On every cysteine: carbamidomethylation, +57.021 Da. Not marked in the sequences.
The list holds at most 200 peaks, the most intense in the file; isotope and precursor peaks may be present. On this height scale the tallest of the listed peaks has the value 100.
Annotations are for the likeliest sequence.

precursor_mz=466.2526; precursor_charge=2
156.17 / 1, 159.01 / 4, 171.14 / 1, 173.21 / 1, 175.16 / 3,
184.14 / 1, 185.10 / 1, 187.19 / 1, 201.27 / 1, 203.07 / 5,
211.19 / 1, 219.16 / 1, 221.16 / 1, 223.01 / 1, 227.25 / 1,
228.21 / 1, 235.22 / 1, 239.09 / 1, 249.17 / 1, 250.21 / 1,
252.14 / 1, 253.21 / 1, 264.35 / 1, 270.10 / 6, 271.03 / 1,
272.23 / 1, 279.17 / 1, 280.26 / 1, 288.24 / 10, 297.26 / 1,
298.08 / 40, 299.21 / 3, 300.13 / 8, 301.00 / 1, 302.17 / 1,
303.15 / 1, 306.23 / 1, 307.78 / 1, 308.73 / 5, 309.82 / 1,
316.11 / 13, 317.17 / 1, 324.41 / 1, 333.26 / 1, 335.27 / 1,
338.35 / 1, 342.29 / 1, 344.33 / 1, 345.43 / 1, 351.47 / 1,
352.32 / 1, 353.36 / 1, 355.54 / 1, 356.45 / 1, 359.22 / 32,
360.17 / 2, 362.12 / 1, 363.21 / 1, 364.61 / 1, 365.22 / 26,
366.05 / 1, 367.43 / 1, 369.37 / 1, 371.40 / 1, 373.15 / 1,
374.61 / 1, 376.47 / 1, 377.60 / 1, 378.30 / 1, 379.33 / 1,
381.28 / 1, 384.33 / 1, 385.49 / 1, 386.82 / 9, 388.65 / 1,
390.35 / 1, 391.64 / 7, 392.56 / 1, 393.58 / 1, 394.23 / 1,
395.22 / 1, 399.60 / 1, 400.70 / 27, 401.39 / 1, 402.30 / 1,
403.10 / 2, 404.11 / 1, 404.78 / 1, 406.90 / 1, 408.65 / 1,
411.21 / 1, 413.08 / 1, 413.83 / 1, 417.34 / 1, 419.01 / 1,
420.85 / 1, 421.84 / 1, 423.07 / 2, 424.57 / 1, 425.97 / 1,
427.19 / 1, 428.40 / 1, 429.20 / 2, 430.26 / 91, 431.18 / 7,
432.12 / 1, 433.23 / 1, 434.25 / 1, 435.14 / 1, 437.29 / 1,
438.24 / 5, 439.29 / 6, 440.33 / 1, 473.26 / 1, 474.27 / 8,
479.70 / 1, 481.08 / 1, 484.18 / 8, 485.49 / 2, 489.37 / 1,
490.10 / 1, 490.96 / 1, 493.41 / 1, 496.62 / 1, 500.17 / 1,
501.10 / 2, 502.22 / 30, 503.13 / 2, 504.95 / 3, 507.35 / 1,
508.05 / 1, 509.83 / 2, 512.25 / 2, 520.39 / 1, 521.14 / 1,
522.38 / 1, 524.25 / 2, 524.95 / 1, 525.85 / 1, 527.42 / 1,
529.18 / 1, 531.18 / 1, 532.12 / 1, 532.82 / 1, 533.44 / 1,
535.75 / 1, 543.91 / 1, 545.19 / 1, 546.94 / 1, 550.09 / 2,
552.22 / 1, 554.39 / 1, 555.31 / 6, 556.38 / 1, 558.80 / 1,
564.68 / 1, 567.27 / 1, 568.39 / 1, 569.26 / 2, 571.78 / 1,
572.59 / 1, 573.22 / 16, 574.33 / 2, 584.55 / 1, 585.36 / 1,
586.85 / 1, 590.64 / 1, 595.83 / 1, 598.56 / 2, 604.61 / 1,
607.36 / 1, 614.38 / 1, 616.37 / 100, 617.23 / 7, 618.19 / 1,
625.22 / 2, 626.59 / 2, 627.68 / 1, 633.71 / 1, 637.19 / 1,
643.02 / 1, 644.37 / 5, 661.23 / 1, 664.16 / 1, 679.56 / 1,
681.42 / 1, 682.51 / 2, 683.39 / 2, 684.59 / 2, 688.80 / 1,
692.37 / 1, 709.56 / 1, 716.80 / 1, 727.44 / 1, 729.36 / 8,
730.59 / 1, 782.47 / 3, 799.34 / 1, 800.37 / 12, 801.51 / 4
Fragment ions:
288.24	y2 +RL
359.22	y3 +A
430.26	y4 +A
616.37	y5 +W
308.73	y5^2
729.36	y6 +L
365.22	y6^2
203.07	b2 +DS
316.11	b3 +L
502.22	b4 +W
573.22	b5 +A
644.37	b6 +A
800.37	b7 +R
400.70	b7^2
270.10	y2-H2O
298.08	b3-H2O
484.18	b4-H2O
555.31	b5-H2O
782.47	b7-H2O
175.16	a2
474.27	a4
159.01	immonium W
360.17	y3 13C
431.18	y4 13C
503.13	b4 13C
556.38	b5-H2O 13C
574.33	b5 13C
617.23	y5 13C
801.51	b7 13C
Candidates, best first:
#1 DSLWAARL 99%
Mods: none; Theoretical neutral mass: 930.4923 Da; Mass error: -1.8 ppm; Explained intensity: 72%; Bond coverage: 6 of 7; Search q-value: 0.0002; Protein match: Uncharacterized protein C18E5.01 (SPBC18E5.01, O59681); Protein positions: 256-263; Measured neutral mass: 930.491 Da; Residues the ladder does not order: D1-S2

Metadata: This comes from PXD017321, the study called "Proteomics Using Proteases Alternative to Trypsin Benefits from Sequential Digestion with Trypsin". The sample originates from Schizosaccharomyces pombe OY26. Sample details: strain: oy26; material: whole cell lysate; extract: in-gel digest with AspN. The enzyme used for digestion was Asp-N. How were the spectra acquired? On LTQ Orbitrap Elite, using CID. Fragment tolerance: 0.5 m/z.